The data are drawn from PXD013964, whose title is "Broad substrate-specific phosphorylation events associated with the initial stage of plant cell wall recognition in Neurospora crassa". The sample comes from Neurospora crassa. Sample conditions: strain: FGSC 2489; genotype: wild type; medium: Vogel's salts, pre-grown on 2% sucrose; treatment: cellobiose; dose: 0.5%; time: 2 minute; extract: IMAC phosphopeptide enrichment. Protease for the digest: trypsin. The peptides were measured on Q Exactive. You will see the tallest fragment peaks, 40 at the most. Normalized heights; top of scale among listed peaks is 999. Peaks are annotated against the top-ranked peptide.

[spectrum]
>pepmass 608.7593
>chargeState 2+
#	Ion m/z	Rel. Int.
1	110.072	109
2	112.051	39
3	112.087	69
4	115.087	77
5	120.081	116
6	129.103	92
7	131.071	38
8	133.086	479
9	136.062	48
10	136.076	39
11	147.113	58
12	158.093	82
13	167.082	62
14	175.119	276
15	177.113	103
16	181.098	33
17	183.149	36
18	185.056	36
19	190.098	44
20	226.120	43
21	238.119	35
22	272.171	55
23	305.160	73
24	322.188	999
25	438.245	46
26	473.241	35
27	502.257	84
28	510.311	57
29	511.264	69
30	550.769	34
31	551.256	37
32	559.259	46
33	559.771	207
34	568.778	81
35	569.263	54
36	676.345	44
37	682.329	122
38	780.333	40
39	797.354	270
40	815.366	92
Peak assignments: 112.087: immonium R-17, 120.081: immonium F, 158.093: y1-17, 175.119: y1, 305.160: y2-17, 322.188: y2, 502.257: y9-98(2+), 551.256: y9(2+), 559.771: prec-98(2+), 676.345: y6-98, 682.329: b7-98, 797.354: b8-98
What it could be:
  DNGRGS[+79.9663]IDFR [99%]
Theoretical neutral mass: 1215.5034 Da; Mass error: +0.6 ppm; Matched intensity: 55%; From protein: Protein SDS23 (NCU02358, Q7S4W8); Protein positions: 532-541; Residues the ladder does not order: N2-D8